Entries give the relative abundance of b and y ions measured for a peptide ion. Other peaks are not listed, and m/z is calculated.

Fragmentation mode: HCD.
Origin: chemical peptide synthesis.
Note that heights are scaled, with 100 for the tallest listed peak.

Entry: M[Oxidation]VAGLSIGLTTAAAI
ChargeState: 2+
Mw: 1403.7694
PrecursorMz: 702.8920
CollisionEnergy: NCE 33
m_z: [132.102, 203.139, 247.111, 274.176, 318.148, 488.254, 575.286, 688.370, 745.391, 858.475]
intensity: [64, 79, 77, 16, 55, 45, 15, 23, 100, 31]
ann: ["y1", "y2", "b2", "y3", "b3", "b5", "b6", "b7", "b8", "b9"]

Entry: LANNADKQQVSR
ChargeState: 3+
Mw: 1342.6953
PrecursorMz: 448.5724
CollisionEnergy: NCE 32
m_z: [175.119, 185.128, 262.151, 299.171, 361.219, 373.219, 413.214, 428.220, 430.733, 466.251, 484.251, 489.278, 523.273, 580.294, 585.299, 615.813, 617.337, 745.432, 855.432, 860.458, 931.496, 1045.538]
intensity: [21, 42, 49, 5, 40, 23, 3, 2, 24, 38, 1, 61, 50, 85, 2, 100, 85, 38, 1, 49, 28, 9]
ann: ["y1", "b2", "y2", "b3", "y3", "y6++", "b4", "b8++", "y7++", "y8++", "b5", "y4", "y9++", "y10++", "b11++", "y11++", "y5", "y6", "b8", "y7", "y8", "y9"]

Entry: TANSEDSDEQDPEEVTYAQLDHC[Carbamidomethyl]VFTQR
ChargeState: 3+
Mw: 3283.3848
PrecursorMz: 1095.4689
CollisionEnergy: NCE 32
m_z: [173.092, 175.119, 287.135, 303.178, 374.167, 404.225, 474.229, 503.210, 551.294, 618.237, 650.362, 652.314, 687.833, 769.364, 810.393, 819.888, 869.422, 933.944, 947.452, 998.465, 1046.991, 1062.479, 1104.505, 1168.534, 1175.563, 1192.424, 1233.056, 1290.569, 1303.621, 1334.085, 1374.658, 1391.599, 1456.120, 1537.722, 1556.657, 1638.769, 1737.838, 1866.880]
intensity: [13, 9, 6, 3, 7, 7, 1, 3, 11, 4, 5, 2, 7, 7, 10, 17, 9, 7, 20, 2, 100, 13, 23, 8, 10, 1, 10, 9, 11, 12, 15, 13, 3, 7, 1, 11, 3, 1]
ann: ["b2", "y1", "b3", "y2", "b4", "y3", "y7++", "b5", "y4", "b6", "y5", "y10++", "y11++", "y12++", "y6", "y13++", "y14++", "y15++", "y7", "y16++", "y17++", "y8", "y18++", "y19++", "y9", "b11", "y20++", "y21++", "y10", "y22++", "y11", "y23++", "y24++", "y12", "y26++", "y13", "y14", "y15"]

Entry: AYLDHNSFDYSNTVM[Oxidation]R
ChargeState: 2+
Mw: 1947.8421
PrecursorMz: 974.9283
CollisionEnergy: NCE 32
m_z: [175.119, 235.108, 322.154, 463.219, 522.270, 600.278, 636.313, 714.321, 723.345, 743.823, 801.336, 801.353, 857.878, 886.409, 939.410, 948.421, 1001.436, 1063.448, 1148.504, 1226.511, 1235.536, 1349.579, 1486.638, 1601.665]
intensity: [46, 100, 8, 17, 8, 81, 17, 72, 27, 74, 59, 59, 22, 60, 9, 21, 42, 58, 35, 7, 65, 77, 10, 16]
ann: ["y1", "b2", "y2", "b4", "y4", "b5", "y5", "b6", "y6", "y12++", "y13++", "b7", "y14++", "y7", "y15++", "b8", "y8", "b9", "y9", "b10", "y10", "y11", "y12", "y13"]